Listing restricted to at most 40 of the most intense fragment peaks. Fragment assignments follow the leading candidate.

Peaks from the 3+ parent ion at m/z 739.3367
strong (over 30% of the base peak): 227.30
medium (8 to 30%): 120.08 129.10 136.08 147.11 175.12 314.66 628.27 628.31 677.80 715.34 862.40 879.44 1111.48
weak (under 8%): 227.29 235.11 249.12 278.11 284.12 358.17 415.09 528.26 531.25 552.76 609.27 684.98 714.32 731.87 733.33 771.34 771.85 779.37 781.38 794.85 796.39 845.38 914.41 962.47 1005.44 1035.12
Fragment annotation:
120.08,immonium F
136.08,immonium Y
175.12,y1
235.11,internal FS
278.11,b3
314.66,y6++
358.17,y7++
528.26,b5
531.25,y5
552.76,b10++
628.27,b11++
628.31,y6
677.80,b12++
684.98,y19+++
715.34,y7
733.33,precursor-H2O+++
771.34,y14++
771.85,y14++ isotope
794.85,b14++
845.38,y8-NH3
862.40,y8
1005.44,b9
Peptide call: YGGLHFSDQVEVFSPPGSDR, carrying a sodium ion in place of a proton (+21.982 Da) at an undetermined site
Conf.: probable
Lower-ranked matches: nothing close
Protein's organism: Homo sapiens | Measured neutral mass: 2214.988 Da

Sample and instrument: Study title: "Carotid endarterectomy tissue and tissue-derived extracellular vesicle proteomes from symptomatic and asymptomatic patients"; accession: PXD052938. The sample comes from Homo sapiens. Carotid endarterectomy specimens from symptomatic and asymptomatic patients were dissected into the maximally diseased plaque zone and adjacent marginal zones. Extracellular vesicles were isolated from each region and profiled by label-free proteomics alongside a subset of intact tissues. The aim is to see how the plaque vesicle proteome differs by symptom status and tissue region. The proteins had been digested by trypsin. The measurements used Orbitrap Exploris 480 as the mass spectrometer and HCD for fragmentation.